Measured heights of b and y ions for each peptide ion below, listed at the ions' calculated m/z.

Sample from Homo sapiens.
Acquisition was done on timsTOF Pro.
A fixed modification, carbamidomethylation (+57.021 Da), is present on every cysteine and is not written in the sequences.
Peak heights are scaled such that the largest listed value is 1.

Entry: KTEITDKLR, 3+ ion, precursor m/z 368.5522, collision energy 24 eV
230.15	0.18 (b2);
266.17	0.33 (y4^2);
288.20	0.27 (y2);
316.69	0.36 (y5^2);
359.19	0.30 (b3);
373.23	0.21 (y6^2);
416.30	0.71 (y3);
488.28	0.24 (y8^2);
531.32	0.90 (y4);
573.32	0.19 (b5);
632.37	1.00 (y5);
688.35	0.10 (b6);
745.46	0.42 (y6);
874.50	0.15 (y7)

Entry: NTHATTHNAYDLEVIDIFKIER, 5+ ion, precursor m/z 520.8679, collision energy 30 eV
304.16	0.51 (y2);
353.16	1.00 (b3);
417.25	0.38 (y3);
424.19	0.64 (b4);
439.20	0.61 (b8^2);
460.76	0.50 (y7^2);
474.72	0.74 (b9^2);
517.31	0.49 (y8^2);
525.24	0.44 (b5);
545.34	0.31 (y4);
613.76	0.61 (b11^2);
626.29	0.44 (b6);
631.36	0.65 (y10^2);
670.30	0.08 (b12^2);
692.41	0.59 (y5);
734.83	0.06 (b13^2);
763.35	0.36 (b7);
805.49	0.58 (y6);
920.52	0.50 (y7);
1033.60	0.19 (y8);
1226.52	0.08 (b11);
1243.64	0.06 (y21^2)

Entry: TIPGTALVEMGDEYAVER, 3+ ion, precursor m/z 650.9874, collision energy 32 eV
312.19	0.15 (b3);
403.23	0.57 (y3);
474.27	1.00 (y4);
637.33	0.62 (y5);
654.38	0.56 (b7);
766.37	0.46 (y6);
881.40	0.13 (y7);
938.42	0.30 (y8);
1069.46	0.56 (y9);
1198.50	0.27 (y10)

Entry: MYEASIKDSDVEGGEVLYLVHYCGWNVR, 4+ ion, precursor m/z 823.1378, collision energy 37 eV
424.15	0.49 (b3);
495.19	0.30 (b4);
546.25	0.27 (y8^2);
595.78	0.60 (y9^2);
631.33	0.34 (y5);
652.32	1.00 (y10^2);
733.85	0.74 (y11^2);
790.40	0.22 (y12^2);
791.36	0.21 (y6);
839.93	0.49 (y13^2);
904.45	0.42 (y14^2);
932.96	0.43 (y15^2);
938.43	0.64 (b8);
954.43	0.29 (y7);
961.47	0.49 (y16^2);
1025.99	0.39 (y17^2);
1091.48	0.14 (y8);
1678.85	0.14 (y13)

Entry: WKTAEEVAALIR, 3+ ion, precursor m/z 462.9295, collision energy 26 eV
288.20	0.50 (y2);
315.18	0.25 (b2);
401.29	0.54 (y3);
472.32	0.58 (y4);
543.36	0.69 (y5);
616.31	0.45 (b5);
642.43	0.30 (y6);
745.35	1.00 (b6)

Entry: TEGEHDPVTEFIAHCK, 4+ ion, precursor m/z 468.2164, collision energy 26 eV
231.10	0.73 (b2);
307.14	0.70 (y2);
388.20	0.79 (y6^2);
444.20	0.79 (y3);
515.24	1.00 (y4);
628.32	0.82 (y5);
669.25	0.46 (b6);
775.39	0.57 (y6);
862.37	0.77 (b15^2);
865.37	0.44 (b8);
904.43	0.83 (y7);
1005.48	0.96 (y8);
1104.55	0.54 (y9)